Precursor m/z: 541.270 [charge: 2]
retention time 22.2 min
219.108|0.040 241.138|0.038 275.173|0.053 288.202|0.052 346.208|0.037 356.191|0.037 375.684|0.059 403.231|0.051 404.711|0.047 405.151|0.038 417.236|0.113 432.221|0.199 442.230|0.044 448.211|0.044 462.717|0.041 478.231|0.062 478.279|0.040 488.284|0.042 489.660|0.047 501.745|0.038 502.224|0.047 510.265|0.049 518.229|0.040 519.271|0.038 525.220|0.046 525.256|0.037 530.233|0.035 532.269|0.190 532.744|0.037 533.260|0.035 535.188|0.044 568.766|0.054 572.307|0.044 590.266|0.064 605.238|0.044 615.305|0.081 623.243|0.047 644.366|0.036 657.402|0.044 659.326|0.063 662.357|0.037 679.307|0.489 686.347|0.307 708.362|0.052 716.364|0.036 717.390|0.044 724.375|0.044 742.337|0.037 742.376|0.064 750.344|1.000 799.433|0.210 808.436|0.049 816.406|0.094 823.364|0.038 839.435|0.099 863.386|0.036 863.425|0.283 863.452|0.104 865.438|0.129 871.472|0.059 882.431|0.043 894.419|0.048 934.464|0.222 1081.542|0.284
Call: FAIAM(ox)DAAQK (high)
Monoisotopic mass: 1080.5274 Da; Intensity explained: 52%; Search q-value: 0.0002; From protein: Outer membrane protein (CCNA_03678, A0A0H3CFM0); Location: 90-99; Taxon: Caulobacter vibrioides; Observed mass: 1080.525 Da; Order taken from the database: D6-A7, Q9-K10
Peak labels: 275.17 = y2; 346.21 = y3; 532.27 = y5; 679.31 = y6; 750.34 = y7; 863.43 = y8; 432.22 = y8^2; 934.46 = y9; 403.23 = b4; 615.31 = y6-CH4SO; 686.35 = y7-CH4SO; 799.43 = y8-CH4SO

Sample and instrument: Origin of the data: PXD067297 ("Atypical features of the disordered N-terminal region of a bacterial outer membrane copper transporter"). The sample material stems from Caulobacter vibrioides NA1000. Conditions of this sample: strain: NA1000; medium: PYE. enzyme=trypsin. Note that the instrument was timsTOF Pro.